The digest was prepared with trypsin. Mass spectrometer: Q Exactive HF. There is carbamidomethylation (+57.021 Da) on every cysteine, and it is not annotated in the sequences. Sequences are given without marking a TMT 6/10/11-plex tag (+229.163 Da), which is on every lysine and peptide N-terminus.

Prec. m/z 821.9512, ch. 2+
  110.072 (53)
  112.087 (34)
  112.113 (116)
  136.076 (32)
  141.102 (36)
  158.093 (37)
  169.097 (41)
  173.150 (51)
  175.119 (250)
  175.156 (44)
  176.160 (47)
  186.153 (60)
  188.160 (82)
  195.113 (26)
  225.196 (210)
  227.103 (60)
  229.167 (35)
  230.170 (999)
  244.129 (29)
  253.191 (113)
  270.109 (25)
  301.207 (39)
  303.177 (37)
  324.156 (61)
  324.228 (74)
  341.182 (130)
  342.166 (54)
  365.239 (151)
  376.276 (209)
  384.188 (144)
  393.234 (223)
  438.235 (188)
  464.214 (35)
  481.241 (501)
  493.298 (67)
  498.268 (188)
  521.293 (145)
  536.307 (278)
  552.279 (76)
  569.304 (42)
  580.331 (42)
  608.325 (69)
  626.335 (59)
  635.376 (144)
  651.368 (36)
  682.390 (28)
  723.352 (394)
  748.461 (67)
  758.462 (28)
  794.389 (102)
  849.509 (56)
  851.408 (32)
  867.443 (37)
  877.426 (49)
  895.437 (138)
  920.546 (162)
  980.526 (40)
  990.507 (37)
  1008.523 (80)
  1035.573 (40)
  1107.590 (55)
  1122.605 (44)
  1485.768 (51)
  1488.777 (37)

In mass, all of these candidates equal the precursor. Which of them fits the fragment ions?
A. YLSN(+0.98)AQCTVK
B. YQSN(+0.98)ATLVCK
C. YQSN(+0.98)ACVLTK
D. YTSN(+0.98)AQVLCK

The answer is B. Tally of matched b and y ions: 2 for A, 16 for B, 10 for C and 6 for D.

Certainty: secure, 99%
Fragment annotation: immonium Y = 136.076, tag ion = 230.170, a1 = 365.239, y1 = 376.276, b1 = 393.234, a2 = 493.298, b2 = 521.293, y2 = 536.307, a3 = 580.331, b3 = 608.325, y3 = 635.376, b4 = 723.352, y4 = 748.461, b5 = 794.389, y5 = 849.509, a6 = 867.443, b6-H2O = 877.426, b6 = 895.437, y6 = 920.546, a7 = 980.526, b7-H2O = 990.507, b7 = 1008.523, y7 = 1035.573, b8 = 1107.590, y8 = 1122.605